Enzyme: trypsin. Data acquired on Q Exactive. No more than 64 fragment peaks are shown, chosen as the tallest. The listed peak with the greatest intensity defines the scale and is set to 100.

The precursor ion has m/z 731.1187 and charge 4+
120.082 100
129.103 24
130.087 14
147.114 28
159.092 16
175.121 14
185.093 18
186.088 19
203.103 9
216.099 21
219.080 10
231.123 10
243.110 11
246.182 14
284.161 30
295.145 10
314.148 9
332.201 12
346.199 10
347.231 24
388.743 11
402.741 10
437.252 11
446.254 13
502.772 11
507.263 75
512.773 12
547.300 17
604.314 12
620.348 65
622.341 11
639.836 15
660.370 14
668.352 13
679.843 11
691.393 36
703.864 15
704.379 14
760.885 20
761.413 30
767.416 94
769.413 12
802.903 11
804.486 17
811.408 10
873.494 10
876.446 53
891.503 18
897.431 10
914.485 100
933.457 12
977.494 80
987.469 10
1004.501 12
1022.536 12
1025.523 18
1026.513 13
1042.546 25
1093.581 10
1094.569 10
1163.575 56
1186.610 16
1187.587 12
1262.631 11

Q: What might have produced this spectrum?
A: KHTGPGILSMANAGANTNGSQFFIC[+57.0215]TVK
Assignment confidence: 99%

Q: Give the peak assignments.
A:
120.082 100 immonium F
129.103 24 y1-H2O
130.087 14 y1-NH3
147.114 28 y1
159.092 16 none
175.121 14 none
185.093 18 none
186.088 19 internal AN
203.103 9 none
216.099 21 internal NT
219.080 10 internal SM
231.123 10 none
243.110 11 internal NAG
246.182 14 y2
284.161 30 none
295.145 10 internal FF
314.148 9 internal ANAG
332.201 12 none
346.199 10 b7++
347.231 24 y3
388.743 11 none
402.741 10 b8++
437.252 11 b9-H2O++
446.254 13 b9++
502.772 11 b10-H2O++
507.263 75 y4
512.773 12 y8-H2O++
547.300 17 b11++
604.314 12 b12++
620.348 65 y5
622.341 11 none
639.836 15 b13++
660.370 14 none
668.352 13 b14++
679.843 11 none
691.393 36 b7
703.864 15 b15++
704.379 14 none
760.885 20 b16++
761.413 30 none
767.416 94 y6
769.413 12 none
802.903 11 b17-NH3++
804.486 17 b8
811.408 10 b17++
873.494 10 b9-H2O
876.446 53 none
891.503 18 b9
897.431 10 none
914.485 100 y7
933.457 12 none
977.494 80 none
987.469 10 none
1004.501 12 b21++
1022.536 12 b10
1025.523 18 y8-NH3
1026.513 13 none
1042.546 25 y8
1093.581 10 b11
1094.569 10 none
1163.575 56 y22-H2O++
1186.610 16 y10
1187.587 12 none
1262.631 11 none

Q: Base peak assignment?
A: m/z 914.485 represents y7, namely the last 7 residues (FFICTVK), charge 1+.